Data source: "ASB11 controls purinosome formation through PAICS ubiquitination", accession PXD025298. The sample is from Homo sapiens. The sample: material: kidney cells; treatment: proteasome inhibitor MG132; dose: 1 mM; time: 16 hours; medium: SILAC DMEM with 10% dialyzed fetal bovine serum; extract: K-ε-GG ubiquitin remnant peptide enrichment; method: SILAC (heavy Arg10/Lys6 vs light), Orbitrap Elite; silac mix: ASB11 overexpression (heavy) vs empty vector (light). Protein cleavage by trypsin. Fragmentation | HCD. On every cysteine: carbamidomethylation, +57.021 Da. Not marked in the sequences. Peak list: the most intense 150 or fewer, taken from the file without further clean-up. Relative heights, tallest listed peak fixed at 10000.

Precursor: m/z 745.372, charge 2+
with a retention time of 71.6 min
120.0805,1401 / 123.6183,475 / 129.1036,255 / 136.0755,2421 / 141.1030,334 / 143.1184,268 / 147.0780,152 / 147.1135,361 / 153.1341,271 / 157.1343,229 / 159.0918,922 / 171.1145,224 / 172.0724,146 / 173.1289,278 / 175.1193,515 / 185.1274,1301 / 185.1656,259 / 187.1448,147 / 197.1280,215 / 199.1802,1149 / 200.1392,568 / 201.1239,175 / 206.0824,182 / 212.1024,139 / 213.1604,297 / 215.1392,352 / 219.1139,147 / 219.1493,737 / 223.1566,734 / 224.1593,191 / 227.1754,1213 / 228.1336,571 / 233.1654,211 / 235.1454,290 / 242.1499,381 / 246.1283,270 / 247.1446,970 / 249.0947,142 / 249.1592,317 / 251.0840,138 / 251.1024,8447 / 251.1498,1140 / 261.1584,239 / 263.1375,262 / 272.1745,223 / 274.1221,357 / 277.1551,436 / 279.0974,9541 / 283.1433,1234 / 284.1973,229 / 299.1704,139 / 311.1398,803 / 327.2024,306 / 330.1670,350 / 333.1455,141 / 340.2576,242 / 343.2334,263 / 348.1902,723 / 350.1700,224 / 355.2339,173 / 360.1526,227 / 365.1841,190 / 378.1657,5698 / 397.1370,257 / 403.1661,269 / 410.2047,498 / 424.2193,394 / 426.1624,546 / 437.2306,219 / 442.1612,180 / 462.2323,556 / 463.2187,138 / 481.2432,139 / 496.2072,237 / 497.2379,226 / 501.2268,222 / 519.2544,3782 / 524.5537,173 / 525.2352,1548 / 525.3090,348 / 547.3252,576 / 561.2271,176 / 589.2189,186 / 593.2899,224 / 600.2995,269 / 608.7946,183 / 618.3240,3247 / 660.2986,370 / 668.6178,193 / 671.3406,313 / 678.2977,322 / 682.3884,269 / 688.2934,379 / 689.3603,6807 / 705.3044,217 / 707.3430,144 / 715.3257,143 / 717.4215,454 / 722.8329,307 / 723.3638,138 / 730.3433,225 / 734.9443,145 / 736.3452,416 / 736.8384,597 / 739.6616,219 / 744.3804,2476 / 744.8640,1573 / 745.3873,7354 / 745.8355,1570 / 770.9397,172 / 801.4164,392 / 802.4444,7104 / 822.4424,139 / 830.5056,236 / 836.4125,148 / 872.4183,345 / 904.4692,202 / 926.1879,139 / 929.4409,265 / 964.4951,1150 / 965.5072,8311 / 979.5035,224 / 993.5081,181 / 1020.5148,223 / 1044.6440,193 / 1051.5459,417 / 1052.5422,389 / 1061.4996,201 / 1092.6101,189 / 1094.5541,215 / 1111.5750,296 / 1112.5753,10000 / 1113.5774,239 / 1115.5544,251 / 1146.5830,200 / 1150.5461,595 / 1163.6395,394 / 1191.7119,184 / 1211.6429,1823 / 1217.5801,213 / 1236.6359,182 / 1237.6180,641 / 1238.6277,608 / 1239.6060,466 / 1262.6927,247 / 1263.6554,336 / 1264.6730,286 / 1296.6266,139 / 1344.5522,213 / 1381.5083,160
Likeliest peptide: DYVFYLAVGNYR(+10) - 0.99
PTMs: a heavy SILAC label on R12 | Monoisotopic mass: 1488.7277 Da | Explained intensity: 64% | Cleavages seen: 10 of 11 | Neutral mass: 1488.729 Da | Order not fixed by the main ion series: D1-Y2
Peak labels: y9 = 1112.5753 | b2 = 279.0974 | a2 = 251.1024 | y8 = 965.5072 | y7 = 802.4444 | y6 = 689.3603 | b3 = 378.1657 | y4 = 519.2544 | y5 = 618.3240 | immonium Y = 136.0755 | y10 = 1211.6429 | b4 = 525.2352 | immonium F = 120.0805 | y1 = 185.1274 | FY-CO internal = 283.1433 | VF internal = 247.1446 | FY internal = 311.1398 | VF-CO internal = 219.1493 | y2 = 348.1902 | AVG internal = 228.1336 | y3 = 462.2323 | YVF internal = 410.2047 | YL internal = 277.1551 | FYL internal = 424.2193 | b5 = 688.2934 | a5 = 660.2986 | b7 = 872.4183 | YL-CO internal = 249.1592 | YV-CO internal = 235.1454 | AV-CO internal = 143.1184 | YV internal = 263.1375 | y9 isotope = 1113.5774 | LAV internal = 284.1973 | b3-H2O = 360.1526 | a4 = 497.2379 | a3 = 350.1700 | AV internal = 171.1145 | GN internal = 172.0724